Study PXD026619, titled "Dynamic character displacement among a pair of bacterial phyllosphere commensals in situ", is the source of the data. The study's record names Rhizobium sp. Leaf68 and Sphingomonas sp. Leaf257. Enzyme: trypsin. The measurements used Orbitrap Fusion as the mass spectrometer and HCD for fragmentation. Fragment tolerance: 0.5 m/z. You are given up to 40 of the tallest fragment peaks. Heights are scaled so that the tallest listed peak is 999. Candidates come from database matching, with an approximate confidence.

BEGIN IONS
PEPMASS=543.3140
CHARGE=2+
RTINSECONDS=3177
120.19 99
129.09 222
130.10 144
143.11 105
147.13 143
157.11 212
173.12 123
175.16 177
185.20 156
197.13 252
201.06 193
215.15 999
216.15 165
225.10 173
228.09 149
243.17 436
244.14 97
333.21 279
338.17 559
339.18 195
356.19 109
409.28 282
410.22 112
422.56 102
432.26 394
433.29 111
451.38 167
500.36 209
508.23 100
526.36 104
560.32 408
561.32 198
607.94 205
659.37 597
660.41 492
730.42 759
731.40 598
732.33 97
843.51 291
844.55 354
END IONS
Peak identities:
- y1+ +K, 147.13
- y3+ +GE, 333.21
- y4+ +V, 432.26
- y5+ +Q, 560.32
- y6+ +V, 659.37
- y7+ +A, 730.42
- y8+ +L, 843.51
- y8++, 422.56
- b2+ +EL, 243.17
- b3+ +L, 356.19
- b5+ +AV, 526.36
- y1-H2O+, 129.09
- b2-H2O+, 225.10
- b3-H2O+, 338.17
- b4-H2O+, 409.28
- a2+, 215.15
- y4+ isotope, 433.29
- y5+ isotope, 561.32
Assignment: ELLAVQVGEK - 99%
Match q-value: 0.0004 | Measured neutral mass: 1084.613 Da | Order not fixed by the main ion series: E1-L2, G8-E9